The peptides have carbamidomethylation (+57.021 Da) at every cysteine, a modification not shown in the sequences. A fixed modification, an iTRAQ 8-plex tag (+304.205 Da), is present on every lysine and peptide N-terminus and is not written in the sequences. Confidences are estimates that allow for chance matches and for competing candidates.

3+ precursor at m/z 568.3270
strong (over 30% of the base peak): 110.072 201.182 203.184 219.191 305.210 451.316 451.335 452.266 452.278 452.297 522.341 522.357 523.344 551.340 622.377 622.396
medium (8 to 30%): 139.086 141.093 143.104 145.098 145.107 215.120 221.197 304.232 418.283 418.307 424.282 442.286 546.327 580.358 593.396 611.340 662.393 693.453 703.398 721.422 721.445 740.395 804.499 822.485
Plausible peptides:
1) FVAVTSSNAAK (prob. 99%)
PTMs: only the fixed ones; Elemental formula: C62[13C]14H127N19[15N]2O22; Calculated monoisotopic mass: 1701.9875 Da; Backbone bonds with an ion: 7 of 10; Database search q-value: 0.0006; From protein: Dihydropyrimidinase-related protein 5 (Dpysl5, Q9JHU0); Location: 373-383; Organism: Rattus norvegicus
Fragment annotation: y1 at 451.316; b2 at 551.340; b1 at 452.278; a2 at 523.344; cleaved tag at 305.210; b3 at 622.396; y2 at 522.357; y3 at 593.396; a4 at 693.453; a1 at 424.282; b4 at 721.445; b5-H2O at 804.499

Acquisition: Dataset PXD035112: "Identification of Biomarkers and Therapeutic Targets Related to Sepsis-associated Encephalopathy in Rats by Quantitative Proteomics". Taxon: Rattus norvegicus. Whole brains (3 pooled per tube) lysed in SDS buffer, reduced, alkylated, trypsin digested, iTRAQ 8-plex labelled, high-pH reversed-phase fractionated into 12 fractions, nano-LC C18 with data-dependent acquisition on a TripleTOF 5600. Recorded for this sample: strain: Sprague-Dawley; material: whole brain tissue; time: 24 h after surgery; mixed groups: cecal ligation and puncture sepsis and sham surgery. Digest: trypsin. Data were collected on TripleTOF 5600.